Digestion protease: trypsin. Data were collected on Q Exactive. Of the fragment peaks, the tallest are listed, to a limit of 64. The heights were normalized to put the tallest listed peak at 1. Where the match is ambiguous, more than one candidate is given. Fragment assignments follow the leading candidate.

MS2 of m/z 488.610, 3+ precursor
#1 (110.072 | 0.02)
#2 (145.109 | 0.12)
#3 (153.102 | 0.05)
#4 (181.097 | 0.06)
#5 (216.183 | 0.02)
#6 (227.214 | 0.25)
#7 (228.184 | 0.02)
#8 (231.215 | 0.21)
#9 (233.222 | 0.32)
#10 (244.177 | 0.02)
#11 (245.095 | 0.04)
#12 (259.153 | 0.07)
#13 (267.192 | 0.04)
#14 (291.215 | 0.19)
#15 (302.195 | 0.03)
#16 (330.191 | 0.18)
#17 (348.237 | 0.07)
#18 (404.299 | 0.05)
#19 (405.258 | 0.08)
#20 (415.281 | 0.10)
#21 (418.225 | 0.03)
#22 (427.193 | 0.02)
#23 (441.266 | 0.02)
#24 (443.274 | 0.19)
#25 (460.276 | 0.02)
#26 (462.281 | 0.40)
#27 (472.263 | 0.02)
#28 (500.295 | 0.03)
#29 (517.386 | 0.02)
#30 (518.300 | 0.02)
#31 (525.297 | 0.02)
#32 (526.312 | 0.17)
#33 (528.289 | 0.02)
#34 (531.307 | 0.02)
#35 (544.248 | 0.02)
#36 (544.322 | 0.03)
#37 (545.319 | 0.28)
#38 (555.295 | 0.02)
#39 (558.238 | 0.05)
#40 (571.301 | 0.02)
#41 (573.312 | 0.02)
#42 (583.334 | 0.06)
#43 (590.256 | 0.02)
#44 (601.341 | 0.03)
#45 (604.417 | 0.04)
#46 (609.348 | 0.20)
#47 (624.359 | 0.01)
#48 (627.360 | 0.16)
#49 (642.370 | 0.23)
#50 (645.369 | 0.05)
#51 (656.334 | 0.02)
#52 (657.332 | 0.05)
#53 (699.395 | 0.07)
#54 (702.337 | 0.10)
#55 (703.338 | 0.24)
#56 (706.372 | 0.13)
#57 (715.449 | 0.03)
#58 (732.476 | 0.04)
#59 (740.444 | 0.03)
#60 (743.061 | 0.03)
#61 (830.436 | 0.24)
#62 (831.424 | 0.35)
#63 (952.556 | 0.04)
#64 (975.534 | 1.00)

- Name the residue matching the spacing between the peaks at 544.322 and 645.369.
  Here the gap is 101.047, a match for threonine (T) with its residue mass of 101.048.

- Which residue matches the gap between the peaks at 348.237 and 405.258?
  Spacing 57.021 -> glycine (G), residue mass 57.021.

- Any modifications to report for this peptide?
  Yes. Mods: an iTRAQ 4-plex tag on the N-terminus, oxidation on M8 and an iTRAQ 4-plex tag on K12.

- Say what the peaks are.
  145.109 tag ion, 259.153 b1, 291.215 y1, 302.195 a2, 330.191 b2, 348.237 y2, 405.258 y3, 415.281 a3, 443.274 b3, 462.281 y4, 526.312 b4-H2O, 544.322 b4, 545.319 y5-CH4SO, 627.360 b5-H2O, 642.370 y6-CH4SO, 645.369 b5, 706.372 y6, 740.444 b6-H2O

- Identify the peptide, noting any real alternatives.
  [iTRAQ4plex]-NALTTLPM[Oxidation]GGGK[iTRAQ4plex]
Confidence in the match: 99%
Alternative assignments: none in contention

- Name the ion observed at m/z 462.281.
  The signal at m/z 462.281 corresponds to y4, namely the last 4 residues (GGGK), charge 1+.

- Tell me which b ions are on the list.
  b1, b2, b3, b4 and b5.

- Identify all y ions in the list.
  y1, y2, y3, y4 and y6.